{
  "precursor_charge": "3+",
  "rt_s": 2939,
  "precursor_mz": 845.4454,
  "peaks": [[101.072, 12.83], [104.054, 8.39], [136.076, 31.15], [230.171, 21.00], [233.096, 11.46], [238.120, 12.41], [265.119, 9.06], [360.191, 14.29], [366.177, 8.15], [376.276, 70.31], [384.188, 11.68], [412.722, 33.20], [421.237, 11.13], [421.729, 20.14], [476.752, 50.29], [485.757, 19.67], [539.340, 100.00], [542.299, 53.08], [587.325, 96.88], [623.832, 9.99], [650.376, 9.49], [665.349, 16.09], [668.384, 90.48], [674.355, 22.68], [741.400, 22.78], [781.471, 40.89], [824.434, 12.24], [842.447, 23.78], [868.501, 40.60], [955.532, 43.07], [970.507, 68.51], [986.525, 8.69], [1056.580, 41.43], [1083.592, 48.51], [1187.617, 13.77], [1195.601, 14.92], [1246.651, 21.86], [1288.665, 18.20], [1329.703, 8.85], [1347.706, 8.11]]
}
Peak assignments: 101.072 is Q immonium; 104.054 is M immonium; 136.076 is Y immonium; 230.171 is tag ion; 233.096 is internal-TM; 265.119 is internal-YT; 376.276 is y1; 384.188 is internal-PGTQ; 539.340 is y2; 587.325 is b3; 650.376 is y3-H2O; 668.384 is y3; 741.400 is b5; 781.471 is y4; 824.434 is b6-H2O; 842.447 is b6; 868.501 is y5; 955.532 is y6; 970.507 is b7; 1056.580 is y7; 1083.592 is b8; 1187.617 is y8; 1246.651 is b9; 1288.665 is y9; 1329.703 is b10-H2O; 1347.706 is b10
Peptide call: [TMT6plex]-EIDPGTQLYTMTSSLEYK[TMT6plex]
Conf.: 0.99
Elemental formula: C107[13C]8H182N22[15N]2O37S | Theoretical neutral mass: 2533.3028 Da | Precursor mass error: +4.6 ppm | Intensity explained: 75% | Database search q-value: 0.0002 | Observed mass: 2533.314 Da | Order not shown by the fragments: E1-D3, P4-G5

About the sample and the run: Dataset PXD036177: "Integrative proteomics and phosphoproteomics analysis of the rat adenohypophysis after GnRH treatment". In terms of species, the sample is from Rattus norvegicus. Recorded for this sample: material: adenohypophysis; multiplexed conditions: negative control and GnRH (gonadorelin) treated. Digestion: trypsin. Tandem mass spectra were obtained on Q Exactive HF by means of HCD fragmentation.